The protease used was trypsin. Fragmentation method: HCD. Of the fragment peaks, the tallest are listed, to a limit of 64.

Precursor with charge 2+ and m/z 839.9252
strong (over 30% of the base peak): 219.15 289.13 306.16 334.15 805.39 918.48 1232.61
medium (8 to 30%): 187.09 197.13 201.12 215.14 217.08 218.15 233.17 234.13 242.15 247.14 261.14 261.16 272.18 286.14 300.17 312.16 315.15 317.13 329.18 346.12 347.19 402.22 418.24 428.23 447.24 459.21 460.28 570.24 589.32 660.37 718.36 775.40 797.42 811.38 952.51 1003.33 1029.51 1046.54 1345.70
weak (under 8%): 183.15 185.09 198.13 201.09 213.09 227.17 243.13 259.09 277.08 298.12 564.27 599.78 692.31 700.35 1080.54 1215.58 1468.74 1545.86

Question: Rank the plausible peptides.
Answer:
- WFIWQLSEELEAK	0.99

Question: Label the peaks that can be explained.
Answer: {"y2": 218.15, "y3": 347.19, "y4": 460.28, "y5": 589.32, "y6": 718.36, "y7": 805.39, "y8": 918.48, "y9": 1046.54, "y10": 1232.61, "y11": 1345.70, "b2": 334.15, "b3": 447.24, "y2-NH3": 201.12, "y3-H2O": 329.18, "y6-H2O": 700.35, "y9-NH3": 1029.51, "a2": 306.16, "EA internal": 201.09, "EL-CO internal": 215.14, "SE internal": 217.08, "FI-CO internal": 233.17, "QL internal": 242.15, "EL internal": 243.13, "EE internal": 259.09, "FI internal": 261.16, "IW-CO internal": 272.18, "IW internal": 300.17, "WQ internal": 315.15, "SEE internal": 346.12, "IWQ internal": 428.23, "LSEE internal": 459.21}